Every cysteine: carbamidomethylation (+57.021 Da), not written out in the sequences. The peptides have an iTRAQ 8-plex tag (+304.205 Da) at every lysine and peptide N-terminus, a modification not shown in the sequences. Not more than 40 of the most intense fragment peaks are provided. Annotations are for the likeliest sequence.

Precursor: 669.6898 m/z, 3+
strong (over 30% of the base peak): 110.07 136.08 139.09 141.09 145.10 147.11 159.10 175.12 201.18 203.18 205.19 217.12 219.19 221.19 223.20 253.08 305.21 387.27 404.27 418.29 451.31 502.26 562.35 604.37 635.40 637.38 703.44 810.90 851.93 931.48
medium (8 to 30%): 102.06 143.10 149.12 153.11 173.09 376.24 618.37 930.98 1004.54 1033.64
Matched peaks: 102.06 -> immonium E; 175.12 -> y1; 618.37 -> b3
Possible identities: {"ALELSGGVSDDAVVSQR": "60%", "something unlisted": "40%"}
Measured neutral mass: 2006.048 Da

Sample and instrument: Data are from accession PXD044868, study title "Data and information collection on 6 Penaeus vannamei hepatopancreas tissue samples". Material from Penaeus vannamei was analysed. Sample conditions: material: hepatopancreas; treatment: white spot syndrome virus infection; time: 12 h post infection. Protein digestion was performed with trypsin. Which instrument? Q Exactive HF.